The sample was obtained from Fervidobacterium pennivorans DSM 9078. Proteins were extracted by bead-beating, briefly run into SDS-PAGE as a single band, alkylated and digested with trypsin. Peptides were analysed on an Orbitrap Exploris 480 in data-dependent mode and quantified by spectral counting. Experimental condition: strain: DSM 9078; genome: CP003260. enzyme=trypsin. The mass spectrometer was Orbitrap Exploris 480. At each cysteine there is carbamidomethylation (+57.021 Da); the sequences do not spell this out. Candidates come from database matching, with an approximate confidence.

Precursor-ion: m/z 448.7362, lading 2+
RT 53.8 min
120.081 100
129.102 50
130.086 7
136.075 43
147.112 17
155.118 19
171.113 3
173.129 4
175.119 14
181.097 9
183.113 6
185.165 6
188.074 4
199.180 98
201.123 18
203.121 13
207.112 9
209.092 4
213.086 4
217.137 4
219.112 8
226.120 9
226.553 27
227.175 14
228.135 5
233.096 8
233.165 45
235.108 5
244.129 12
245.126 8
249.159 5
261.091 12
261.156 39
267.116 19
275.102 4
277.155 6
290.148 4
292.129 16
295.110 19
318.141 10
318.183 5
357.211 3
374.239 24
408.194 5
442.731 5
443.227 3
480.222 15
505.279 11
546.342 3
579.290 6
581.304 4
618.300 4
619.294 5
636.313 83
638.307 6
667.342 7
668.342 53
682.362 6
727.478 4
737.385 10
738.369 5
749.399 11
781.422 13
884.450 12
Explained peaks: F immonium at 120.081, y(1) at 175.119, GVS-H2O internal at 226.120, a(2) at 233.165, GVS internal at 244.129, y(2)-NH3 at 245.126, b(2) at 261.156, y(5)(2+) at 290.148, b(3) at 318.183, LGVS internal at 357.211, y(4) at 480.222, y(5) at 579.290, y(6)-H2O at 618.300, y(6)-NH3 at 619.294, y(6) at 636.313, y(7) at 749.399
Shortlist:
1. FLGVSMSR (0.95)
Mods: none | Molecular formula: C39H65N11O11S | Cleavages seen: 5 of 7 | Protein match: CTP synthase (pyrG, H9UB52) | Location: 79-86 | Organism: Fervidobacterium pennivorans | Order not fixed by the main ion series: S5-S7